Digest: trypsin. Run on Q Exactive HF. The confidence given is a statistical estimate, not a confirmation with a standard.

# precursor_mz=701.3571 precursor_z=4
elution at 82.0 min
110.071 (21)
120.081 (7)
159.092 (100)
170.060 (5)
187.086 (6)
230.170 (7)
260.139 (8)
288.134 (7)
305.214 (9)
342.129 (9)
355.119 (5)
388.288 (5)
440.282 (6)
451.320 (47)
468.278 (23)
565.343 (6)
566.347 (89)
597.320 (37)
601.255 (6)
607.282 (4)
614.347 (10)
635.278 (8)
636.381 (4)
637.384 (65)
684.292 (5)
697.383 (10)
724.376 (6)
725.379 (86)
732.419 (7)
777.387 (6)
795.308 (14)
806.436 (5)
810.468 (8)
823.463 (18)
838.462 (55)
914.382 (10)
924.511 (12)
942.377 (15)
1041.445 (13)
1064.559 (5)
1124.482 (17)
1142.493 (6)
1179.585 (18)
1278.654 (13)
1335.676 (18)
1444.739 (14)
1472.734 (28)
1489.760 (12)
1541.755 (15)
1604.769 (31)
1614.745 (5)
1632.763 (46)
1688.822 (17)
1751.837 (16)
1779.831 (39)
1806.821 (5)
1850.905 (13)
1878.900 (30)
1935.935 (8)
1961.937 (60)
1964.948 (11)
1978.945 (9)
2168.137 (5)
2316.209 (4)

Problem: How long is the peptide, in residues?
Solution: 18 residues in total.

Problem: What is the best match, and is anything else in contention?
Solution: (+304.21)-YEQLPEDVGHC(+57.02)FVTWADK(+304.21) (99%)

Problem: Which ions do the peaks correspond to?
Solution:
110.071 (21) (immonium H)
120.081 (7) (immonium F)
159.092 (100) (immonium W)
170.060 (5) (unknown)
187.086 (6) (unknown)
230.170 (7) (unknown)
260.139 (8) (internal TW-CO)
288.134 (7) (internal TW)
305.214 (9) (cleaved tag)
342.129 (9) (internal PED)
355.119 (5) (internal GHC(+57.02))
388.288 (5) (unknown)
440.282 (6) (a1)
451.320 (47) (y1)
468.278 (23) (b1)
565.343 (6) (unknown)
566.347 (89) (y2)
597.320 (37) (b2)
601.255 (6) (unknown)
607.282 (4) (unknown)
614.347 (10) (unknown)
635.278 (8) (internal PEDVGH)
636.381 (4) (unknown)
637.384 (65) (y3)
684.292 (5) (unknown)
697.383 (10) (a3)
724.376 (6) (unknown)
725.379 (86) (b3)
732.419 (7) (unknown)
777.387 (6) (unknown)
795.308 (14) (unknown)
806.436 (5) (y4-NH3)
810.468 (8) (a4)
823.463 (18) (y4)
838.462 (55) (b4)
914.382 (10) (unknown)
924.511 (12) (y5)
942.377 (15) (unknown)
1041.445 (13) (unknown)
1064.559 (5) (b6)
1124.482 (17) (unknown)
1142.493 (6) (unknown)
1179.585 (18) (b7)
1278.654 (13) (b8)
1335.676 (18) (b9)
1444.739 (14) (a10)
1472.734 (28) (b10)
1489.760 (12) (unknown)
1541.755 (15) (unknown)
1604.769 (31) (a11)
1614.745 (5) (b11-H2O)
1632.763 (46) (b11)
1688.822 (17) (unknown)
1751.837 (16) (a12)
1779.831 (39) (b12)
1806.821 (5) (unknown)
1850.905 (13) (a13)
1878.900 (30) (b13)
1935.935 (8) (unknown)
1961.937 (60) (b14-H2O)
1964.948 (11) (y14)
1978.945 (9) (unknown)
2168.137 (5) (unknown)
2316.209 (4) (unknown)

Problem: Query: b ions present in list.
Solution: b1, b2, b3, b4, b6, b7, b8, b9, b10, b11, b12 and b13.